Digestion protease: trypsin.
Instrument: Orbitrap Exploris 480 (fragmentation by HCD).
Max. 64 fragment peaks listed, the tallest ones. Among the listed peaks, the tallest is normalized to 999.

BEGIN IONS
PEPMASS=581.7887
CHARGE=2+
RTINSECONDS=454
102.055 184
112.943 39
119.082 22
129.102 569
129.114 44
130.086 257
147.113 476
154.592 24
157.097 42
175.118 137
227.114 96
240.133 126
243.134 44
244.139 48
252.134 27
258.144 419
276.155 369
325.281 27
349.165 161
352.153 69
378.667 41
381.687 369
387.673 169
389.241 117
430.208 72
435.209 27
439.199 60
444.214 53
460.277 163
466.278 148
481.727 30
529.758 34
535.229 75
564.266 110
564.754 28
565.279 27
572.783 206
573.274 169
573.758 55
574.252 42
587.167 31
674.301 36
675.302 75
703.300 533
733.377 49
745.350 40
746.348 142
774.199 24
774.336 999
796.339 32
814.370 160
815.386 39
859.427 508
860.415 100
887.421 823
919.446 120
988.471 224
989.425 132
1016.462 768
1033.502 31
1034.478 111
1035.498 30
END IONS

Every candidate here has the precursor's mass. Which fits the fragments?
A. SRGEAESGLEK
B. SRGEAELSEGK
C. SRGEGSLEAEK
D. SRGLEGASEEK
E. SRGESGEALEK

Selected: E, SRGESGEALEK.

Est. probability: 0.99
Ion assignments: Imm-E at 102.06, y1-H2O at 129.10, Imm-R at 129.11, y1-NH3 at 130.09, y1 at 147.11, b2-NH3 at 227.11, int LE at 243.13, b2 at 244.14, y2-H2O at 258.14, y2 at 276.16, b7++ at 352.15, b8-H2O++ at 378.67, b8++ at 387.67, y3 at 389.24, b4 at 430.21, b9-H2O++ at 435.21, b9++ at 444.21, y4 at 460.28, y10-NH3++ at 529.76, precursor-H2O++ at 572.78, precursor-NH3++ at 573.27, b6 at 574.25, a7 at 675.30, b7 at 703.30, y7 at 733.38, b8 at 774.34, a9 at 859.43, b9 at 887.42, y9 at 919.45, a10 at 988.47, b10 at 1016.46